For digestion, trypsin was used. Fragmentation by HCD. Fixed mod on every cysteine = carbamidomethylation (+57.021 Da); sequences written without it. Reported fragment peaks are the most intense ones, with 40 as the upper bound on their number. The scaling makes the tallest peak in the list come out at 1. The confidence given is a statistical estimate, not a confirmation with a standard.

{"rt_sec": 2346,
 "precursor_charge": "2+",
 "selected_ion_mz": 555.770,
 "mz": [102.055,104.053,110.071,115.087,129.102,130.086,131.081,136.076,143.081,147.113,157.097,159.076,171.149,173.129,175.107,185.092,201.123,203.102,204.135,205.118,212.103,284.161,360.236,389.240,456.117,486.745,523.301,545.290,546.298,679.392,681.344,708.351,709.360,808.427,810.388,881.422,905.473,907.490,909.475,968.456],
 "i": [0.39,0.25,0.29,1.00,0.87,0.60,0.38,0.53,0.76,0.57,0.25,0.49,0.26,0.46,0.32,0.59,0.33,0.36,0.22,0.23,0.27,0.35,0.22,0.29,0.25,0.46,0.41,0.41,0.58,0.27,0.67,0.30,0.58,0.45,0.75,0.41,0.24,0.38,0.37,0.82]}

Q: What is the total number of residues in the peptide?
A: It contains 10 residues.

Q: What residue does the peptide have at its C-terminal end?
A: Lysine, K.

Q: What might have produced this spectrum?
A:
#1 AASAEYELEK (confidence 99%)

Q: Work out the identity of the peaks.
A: 147.113 y1 | 389.240 y3 | 681.344 y5 | 810.388 y6 | 881.422 y7 | 968.456 y8 | 143.081 b2 | 129.102 y1-H2O | 130.086 y1-NH3 | 212.103 b3-H2O | 115.087 a2 | 102.055 Imm-E | 136.076 Imm-Y

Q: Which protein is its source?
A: Neurabin-1 (PPP1R9A, Q9ULJ8), residues 486 to 495 (not unique: other genes encoding it, 1).

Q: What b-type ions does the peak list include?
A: b2.